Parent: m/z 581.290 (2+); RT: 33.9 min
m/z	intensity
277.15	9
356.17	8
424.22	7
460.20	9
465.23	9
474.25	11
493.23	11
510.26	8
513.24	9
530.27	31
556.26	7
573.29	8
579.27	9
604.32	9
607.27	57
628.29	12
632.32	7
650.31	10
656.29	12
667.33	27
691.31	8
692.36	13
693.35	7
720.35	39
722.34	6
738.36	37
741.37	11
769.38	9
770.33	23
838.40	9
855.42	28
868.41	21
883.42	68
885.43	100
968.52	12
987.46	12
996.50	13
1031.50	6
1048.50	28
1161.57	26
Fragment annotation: 530.27 is y4 | 667.33 is y5 | 738.36 is y6 | 885.43 is y7 | 1048.50 is y8 | 277.15 is b2 | 424.22 is b3 | 632.32 is b5 | 769.38 is b6 | 883.42 is b7 | 996.50 is b8 | 513.24 is y4-NH3 | 650.31 is y5-NH3 | 868.41 is y7-NH3 | 604.32 is a5 | 741.37 is a6 | 855.42 is a7 | 1161.57 is precursor | 356.17 is internal FAH | 460.20 is internal AHHN | 493.23 is internal FAHH
Rank 1: LYFAHHNLF - firm, 98%
Modifications: none; Chemical formula: C58H76N14O12; Calculated monoisotopic mass: 1160.5767 Da; Backbone bonds with an ion: 8 of 8; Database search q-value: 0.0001; Measured neutral mass: 1160.565 Da

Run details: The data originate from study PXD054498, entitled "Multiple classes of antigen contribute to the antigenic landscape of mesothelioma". Origin (species): Homo sapiens. The peptides under study were measured in the absence of a protease digestion step. Spectrometer: Bruker Daltonics timsTOF series.